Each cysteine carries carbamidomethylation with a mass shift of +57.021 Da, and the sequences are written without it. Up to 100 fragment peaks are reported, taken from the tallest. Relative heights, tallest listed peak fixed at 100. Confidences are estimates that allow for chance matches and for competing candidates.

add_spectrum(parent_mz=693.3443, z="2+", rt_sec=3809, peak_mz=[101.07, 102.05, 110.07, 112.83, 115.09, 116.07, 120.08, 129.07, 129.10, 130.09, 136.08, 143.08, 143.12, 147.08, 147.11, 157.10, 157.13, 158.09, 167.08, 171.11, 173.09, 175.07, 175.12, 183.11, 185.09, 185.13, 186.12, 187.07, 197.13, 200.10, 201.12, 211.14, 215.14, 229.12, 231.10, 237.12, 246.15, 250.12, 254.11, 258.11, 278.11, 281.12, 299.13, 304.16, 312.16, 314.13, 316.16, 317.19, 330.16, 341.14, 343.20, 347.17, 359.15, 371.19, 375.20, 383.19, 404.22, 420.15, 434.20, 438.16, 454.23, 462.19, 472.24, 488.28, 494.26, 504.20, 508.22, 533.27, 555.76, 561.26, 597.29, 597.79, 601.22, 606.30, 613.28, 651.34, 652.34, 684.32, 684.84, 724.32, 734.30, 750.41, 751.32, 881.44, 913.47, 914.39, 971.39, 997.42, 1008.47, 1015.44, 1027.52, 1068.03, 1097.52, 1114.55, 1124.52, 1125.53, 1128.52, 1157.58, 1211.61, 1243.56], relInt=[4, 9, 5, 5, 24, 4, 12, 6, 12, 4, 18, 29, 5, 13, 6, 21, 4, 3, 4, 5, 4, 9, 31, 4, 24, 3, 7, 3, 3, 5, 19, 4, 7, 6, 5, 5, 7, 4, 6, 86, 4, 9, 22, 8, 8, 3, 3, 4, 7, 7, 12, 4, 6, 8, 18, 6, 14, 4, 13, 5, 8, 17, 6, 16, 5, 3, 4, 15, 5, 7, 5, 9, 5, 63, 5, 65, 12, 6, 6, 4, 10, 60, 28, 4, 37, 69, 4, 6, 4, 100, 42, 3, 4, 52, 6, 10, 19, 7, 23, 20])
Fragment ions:
- y5, 651.34
- y10²⁺, 606.30
- y6, 750.41
- y9, 1114.55
- y8, 1027.52
- y7, 913.47
- y1, 175.12
- y10, 1211.61
- internal PSN, 299.13
- y3, 375.20
- Imm-Y, 136.08
- internal PSNY, 462.19
- y4, 488.28
- a2, 147.08
- internal PSN-H2O, 281.12
- y10-NH3²⁺, 597.79
- b2, 175.07
- Imm-E, 102.05
- y2, 304.16
- b4-H2O, 341.14
- internal PSNYV, 561.26
- b4, 359.15
- b3-H2O, 254.11
- y9-NH3, 1097.52
- internal PSNYVY, 724.32
- y1-NH3, 158.09
Top candidate: SSPSNYVYLAER, 0.90
Modifications: none
Formula: C61H92N16O21
Matched intensity: 40%
Measured neutral mass: 1384.674 Da
Residues whose order the peaks leave open: none

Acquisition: Sample: Marchantia polymorpha. Sample details: run type: fraction series; material: thallus with rhizoids; pooled conditions: Tak-1, Tak-2, Mpfer-1, Mpmri-1; extract: strong cation exchange fractionation; fraction: SCX fraction 7. Digested with trypsin. The mass spectrometer used was Q Exactive Plus, with HCD as the fragmentation method.